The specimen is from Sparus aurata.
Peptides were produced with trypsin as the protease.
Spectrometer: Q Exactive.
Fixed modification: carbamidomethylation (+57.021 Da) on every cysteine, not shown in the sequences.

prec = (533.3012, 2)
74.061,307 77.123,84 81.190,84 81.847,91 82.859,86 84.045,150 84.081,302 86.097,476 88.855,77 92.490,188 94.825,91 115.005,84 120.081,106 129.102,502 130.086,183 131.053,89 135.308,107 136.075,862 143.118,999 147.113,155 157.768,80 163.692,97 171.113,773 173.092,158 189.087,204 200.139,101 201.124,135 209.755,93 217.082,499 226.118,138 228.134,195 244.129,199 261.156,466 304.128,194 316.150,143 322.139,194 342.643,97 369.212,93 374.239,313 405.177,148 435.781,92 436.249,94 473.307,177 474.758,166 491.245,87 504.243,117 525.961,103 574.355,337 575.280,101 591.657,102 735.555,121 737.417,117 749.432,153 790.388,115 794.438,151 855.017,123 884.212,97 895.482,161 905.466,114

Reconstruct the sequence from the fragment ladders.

The 2+ precursor ion, m/z 533.3012, has neutral mass 1064.588 Da.

y series, C-terminal end first, starting from the mass of water plus a proton (19.018):
y1 147.113: +128.095 = K
y2 261.156: +114.043 = N
y3 374.239: +113.083 = L/I
y4 473.307: +99.068 = V
y5 574.355: +101.048 = T
y6 737.417: +163.062 = Y
y7 794.438: +57.021 = G
y8 895.482: +101.044 = T
Difference between MH+ and the last y ion: 170.11 = a gap that could be A + V, or G + L/I

Reading, N- to C-terminus: {170.11}TGYTVLNK (unresolved stretches are given as masses). Any L could be I.

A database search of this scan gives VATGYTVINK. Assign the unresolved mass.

Gap 170.11 -> VA (170.106)
Its calculated mass is 1064.587 Da, and the precursor gives 1064.588.

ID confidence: near certain
What each peak is:
- a2+, 143.118
- Y immonium, 136.075
- b2+, 171.113
- y1-H2O+, 129.102
- L/I immonium, 86.097
- y2+, 261.156
- y5+, 574.355
- y3+, 374.239
- T immonium, 74.061
- K-NH3 immonium, 84.081
- y2-NH3+, 244.129
- int(IN), 228.134
- int(TGY), 322.139
- int(TGY-H2O), 304.128
- y1-NH3+, 130.086
- y4+, 473.307
- y9-H2O++, 474.758
- y8+, 895.482
- int(AT), 173.092
- y1+, 147.113
- y7+, 794.438
- int(TV), 201.124
- y6+, 737.417
- int(IN-CO), 200.139
- b6-H2O+, 575.280
- y6++, 369.212